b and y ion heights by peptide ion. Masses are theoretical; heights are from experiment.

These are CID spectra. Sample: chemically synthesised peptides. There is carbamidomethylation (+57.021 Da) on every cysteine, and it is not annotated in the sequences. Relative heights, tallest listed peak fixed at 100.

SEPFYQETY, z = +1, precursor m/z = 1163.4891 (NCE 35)
540.23 / 4 (y4), 624.27 / 3 (b5), 703.29 / 5 (y5), 752.33 / 8 (b6), 881.37 / 18 (b7)
947.41 / 100 (y7), 982.42 / 26 (b8)

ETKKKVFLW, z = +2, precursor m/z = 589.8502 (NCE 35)
205.10 / 43 (y1), 318.18 / 29 (y2), 465.25 / 29 (y3), 474.81 / 43 (y7^2), 487.29 / 71 (b4)
525.33 / 100 (y8^2), 692.41 / 29 (y5), 820.51 / 29 (y6), 861.52 / 14 (b7), 974.60 / 57 (b8)

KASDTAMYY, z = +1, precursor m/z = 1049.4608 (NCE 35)
402.20 / 10 (b4), 503.25 / 5 (b5), 547.22 / 1 (y4), 574.28 / 14 (b6), 648.27 / 2 (y5)
705.32 / 42 (b7), 850.33 / 26 (y7), 868.39 / 100 (b8), 921.37 / 2 (y8)

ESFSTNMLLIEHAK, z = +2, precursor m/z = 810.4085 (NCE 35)
355.21 / 20 (y3), 364.15 / 2 (b3), 412.26 / 2 (y7^2), 451.18 / 6 (b4), 477.78 / 1 (y8^2)
484.25 / 79 (y4), 534.80 / 4 (y9^2), 552.23 / 3 (b5), 585.32 / 8 (y10^2), 597.34 / 100 (y5)
628.84 / 32 (y11^2), 666.27 / 4 (b6), 702.37 / 56 (y12^2), 710.42 / 89 (y6), 737.36 / 5 (b13^2)
745.89 / 29 (y13^2), 797.31 / 10 (b7), 823.50 / 77 (y7), 910.40 / 8 (b8), 954.54 / 49 (y8)
1023.48 / 18 (b9), 1068.59 / 68 (y9), 1136.57 / 19 (b10), 1169.63 / 42 (y10), 1256.67 / 41 (y11)
1265.61 / 7 (b11), 1402.67 / 20 (b12), 1403.74 / 9 (y12), 1473.70 / 14 (b13)

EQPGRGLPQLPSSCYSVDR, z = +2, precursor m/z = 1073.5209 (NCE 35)
389.21 / 2 (y3), 476.25 / 4 (y4), 535.73 / 2 (y9^2), 568.28 / 8 (b5), 592.27 / 2 (y10^2)
625.31 / 4 (b6), 639.31 / 5 (y5), 704.83 / 3 (y12^2), 738.39 / 17 (b7), 754.37 / 2 (b14^2)
761.37 / 2 (y13^2), 799.34 / 3 (y6), 835.44 / 1 (b8), 867.93 / 4 (y15^2), 879.42 / 5 (b16^2)
886.37 / 5 (y7), 896.44 / 16 (y16^2), 944.97 / 39 (y17^2), 963.50 / 11 (b9), 973.40 / 4 (y8)
1009.00 / 100 (y18^2), 1076.58 / 3 (b10), 1173.64 / 4 (b11), 1183.54 / 12 (y10), 1260.67 / 1 (b12)
1311.60 / 3 (y11), 1347.70 / 2 (b13), 1408.65 / 46 (y12), 1507.73 / 2 (b14), 1521.74 / 5 (y13)
1578.76 / 24 (y14), 1670.80 / 3 (b15), 1757.83 / 1 (b16), 1856.90 / 2 (b17), 1971.92 / 54 (b18)

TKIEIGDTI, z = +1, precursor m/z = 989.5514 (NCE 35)
343.23 / 5 (b3), 472.28 / 25 (b4), 518.28 / 15 (y5), 585.36 / 50 (b5), 642.38 / 18 (b6)
647.32 / 13 (y6), 757.41 / 100 (b7), 760.41 / 14 (y7), 858.46 / 68 (b8), 888.50 / 2 (y8)